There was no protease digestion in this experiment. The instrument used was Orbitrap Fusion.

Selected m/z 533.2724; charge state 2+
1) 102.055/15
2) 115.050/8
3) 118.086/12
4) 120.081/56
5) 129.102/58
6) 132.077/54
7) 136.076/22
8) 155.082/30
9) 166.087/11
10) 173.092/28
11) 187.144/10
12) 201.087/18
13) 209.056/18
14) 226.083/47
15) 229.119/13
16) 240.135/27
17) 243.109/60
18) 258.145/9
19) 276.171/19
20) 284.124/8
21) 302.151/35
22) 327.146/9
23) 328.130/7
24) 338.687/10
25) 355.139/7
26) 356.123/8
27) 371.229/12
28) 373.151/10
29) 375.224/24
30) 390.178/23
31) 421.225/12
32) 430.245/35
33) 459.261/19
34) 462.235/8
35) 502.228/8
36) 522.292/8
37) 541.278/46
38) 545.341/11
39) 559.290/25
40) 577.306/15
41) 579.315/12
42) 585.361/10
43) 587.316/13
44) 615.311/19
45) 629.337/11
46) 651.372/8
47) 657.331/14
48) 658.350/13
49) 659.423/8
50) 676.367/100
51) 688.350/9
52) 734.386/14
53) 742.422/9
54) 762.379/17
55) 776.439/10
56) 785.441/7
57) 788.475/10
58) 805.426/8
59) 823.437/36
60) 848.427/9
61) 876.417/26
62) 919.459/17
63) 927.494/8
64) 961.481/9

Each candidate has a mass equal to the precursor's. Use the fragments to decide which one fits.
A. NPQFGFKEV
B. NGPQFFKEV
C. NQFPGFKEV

Answer: C
A count of matched b and y ions gives 4 for A, 3 for B and 9 for C.

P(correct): 99%
Fragment ions:
118.086	y1
375.224	y3
522.292	y4
579.315	y5
676.367	y6
338.687	y6++
823.437	y7
243.109	b2
390.178	b3
229.119	y2-H2O
658.350	y6-H2O
805.426	y7-H2O
226.083	b2-NH3
373.151	b3-NH3
302.151	FPG internal
430.245	PGFK internal
462.235	GFKE internal
559.290	PGFKE internal
102.055	imm. E
120.081	imm. F